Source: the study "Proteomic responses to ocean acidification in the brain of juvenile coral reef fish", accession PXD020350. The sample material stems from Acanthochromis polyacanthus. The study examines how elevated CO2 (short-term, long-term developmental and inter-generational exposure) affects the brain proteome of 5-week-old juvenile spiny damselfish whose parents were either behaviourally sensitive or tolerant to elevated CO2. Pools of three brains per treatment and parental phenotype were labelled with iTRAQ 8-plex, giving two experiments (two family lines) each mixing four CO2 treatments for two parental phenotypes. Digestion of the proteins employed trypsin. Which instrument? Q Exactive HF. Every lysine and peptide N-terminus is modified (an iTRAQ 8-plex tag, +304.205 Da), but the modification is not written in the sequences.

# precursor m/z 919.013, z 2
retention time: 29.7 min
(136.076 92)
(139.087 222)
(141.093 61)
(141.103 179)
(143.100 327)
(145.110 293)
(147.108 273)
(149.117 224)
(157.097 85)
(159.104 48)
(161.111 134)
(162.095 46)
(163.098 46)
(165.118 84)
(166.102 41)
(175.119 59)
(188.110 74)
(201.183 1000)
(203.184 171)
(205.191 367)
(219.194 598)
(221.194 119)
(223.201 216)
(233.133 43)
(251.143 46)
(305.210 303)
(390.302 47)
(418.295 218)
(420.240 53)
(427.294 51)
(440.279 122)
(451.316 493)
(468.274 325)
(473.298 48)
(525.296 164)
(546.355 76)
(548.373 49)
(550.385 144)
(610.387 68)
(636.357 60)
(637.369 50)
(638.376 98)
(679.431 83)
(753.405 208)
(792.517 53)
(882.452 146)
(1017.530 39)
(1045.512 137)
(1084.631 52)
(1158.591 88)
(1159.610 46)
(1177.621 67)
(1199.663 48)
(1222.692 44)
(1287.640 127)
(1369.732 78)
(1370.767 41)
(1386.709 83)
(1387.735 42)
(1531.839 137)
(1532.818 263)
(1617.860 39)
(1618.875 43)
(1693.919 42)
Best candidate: YGIDEYLEVK
Match confidence: 99%
Modified residues: only the fixed ones; Cleavages seen: 9 of 9; Protein: Succinate-semialdehyde dehydrogenase (A0A3Q1EYE5); Protein's organism: Acanthochromis polyacanthus; Observed mass: 1836.011 Da; Residues whose order the peaks leave open: none
Annotation: 136.076 = imm Y, 305.210 = whole tag, 440.279 = a1, 451.316 = y1, 468.274 = b1, 525.296 = b2, 550.385 = y2, 610.387 = a3, 638.376 = b3, 679.431 = y3, 753.405 = b4, 792.517 = y4, 882.452 = b5, 1045.512 = b6, 1084.631 = y6, 1158.591 = b7, 1199.663 = y7, 1287.640 = b8, 1369.732 = y9, 1386.709 = b9